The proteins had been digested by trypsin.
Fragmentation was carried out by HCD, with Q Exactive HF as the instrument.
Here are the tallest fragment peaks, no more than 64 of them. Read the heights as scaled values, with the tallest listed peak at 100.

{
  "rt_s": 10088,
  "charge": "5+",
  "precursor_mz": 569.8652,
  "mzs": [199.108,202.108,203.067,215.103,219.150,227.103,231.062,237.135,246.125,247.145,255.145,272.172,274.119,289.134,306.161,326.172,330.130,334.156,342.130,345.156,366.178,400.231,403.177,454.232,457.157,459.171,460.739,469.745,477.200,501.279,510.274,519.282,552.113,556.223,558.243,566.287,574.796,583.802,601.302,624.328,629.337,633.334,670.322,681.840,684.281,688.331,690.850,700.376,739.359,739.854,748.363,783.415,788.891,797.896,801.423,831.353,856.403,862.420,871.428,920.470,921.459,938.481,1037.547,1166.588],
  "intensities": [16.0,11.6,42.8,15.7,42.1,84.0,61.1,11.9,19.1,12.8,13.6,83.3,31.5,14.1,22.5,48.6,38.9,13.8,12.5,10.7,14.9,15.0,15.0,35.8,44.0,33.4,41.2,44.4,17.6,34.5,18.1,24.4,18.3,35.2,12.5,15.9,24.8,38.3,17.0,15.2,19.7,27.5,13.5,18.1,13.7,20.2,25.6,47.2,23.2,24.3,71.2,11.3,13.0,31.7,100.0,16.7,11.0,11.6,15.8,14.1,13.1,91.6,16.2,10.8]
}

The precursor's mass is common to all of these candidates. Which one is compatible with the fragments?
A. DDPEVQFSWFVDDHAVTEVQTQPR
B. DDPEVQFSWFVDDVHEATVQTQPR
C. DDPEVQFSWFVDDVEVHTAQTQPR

The answer is C. Count of matched b and y ions: 14 for A, 16 for B and 22 for C.

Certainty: 0.99
Fragment annotation:
| m/z | ion |
|---|---|
| 199.11 | PE-CO internal |
| 203.07 | a(2) |
| 215.10 | VD internal |
| 219.15 | FV-CO internal |
| 227.10 | PE internal |
| 231.06 | b(2) |
| 237.14 | VH internal |
| 246.13 | SW-CO internal |
| 247.15 | FV internal |
| 255.15 | y(2)-NH3 |
| 272.17 | y(2) |
| 274.12 | SW internal |
| 306.16 | WF-CO internal |
| 326.17 | PEV internal |
| 330.13 | VDD internal |
| 334.16 | WF internal |
| 342.13 | DPE internal |
| 366.18 | EVH internal |
| 400.23 | y(3) |
| 454.23 | PEVQ internal |
| 457.16 | b(4) |
| 459.17 | DDVE internal |
| 460.74 | y(8)-H2O 2+ |
| 469.75 | y(8) 2+ |
| 477.20 | FVDD internal |
| 501.28 | y(4) |
| 510.27 | y(9)-H2O 2+ |
| 519.28 | y(9) 2+ |
| 556.22 | b(5) |
| 574.80 | y(10)-H2O 2+ |
| 583.80 | y(10) 2+ |
| 601.30 | PEVQF internal |
| 624.33 | y(11)-H2O 2+ |
| 629.34 | y(5) |
| 633.33 | y(11) 2+ |
| 681.84 | y(12)-H2O 2+ |
| 684.28 | b(6) |
| 688.33 | PEVQFS internal |
| 690.85 | y(12) 2+ |
| 700.38 | y(6) |
| 739.36 | y(13)-H2O 2+ |
| 739.85 | y(13)-NH3 2+ |
| 748.36 | y(13) 2+ |
| 783.42 | y(7)-H2O |
| 788.89 | y(14)-H2O 2+ |
| 797.90 | y(14) 2+ |
| 801.42 | y(7) |
| 831.35 | b(7) |
| 862.42 | y(15)-H2O 2+ |
| 871.43 | y(15) 2+ |
| 920.47 | y(8)-H2O |
| 921.46 | y(8)-NH3 |
| 938.48 | y(8) |
| 1037.55 | y(9) |
| 1166.59 | y(10) |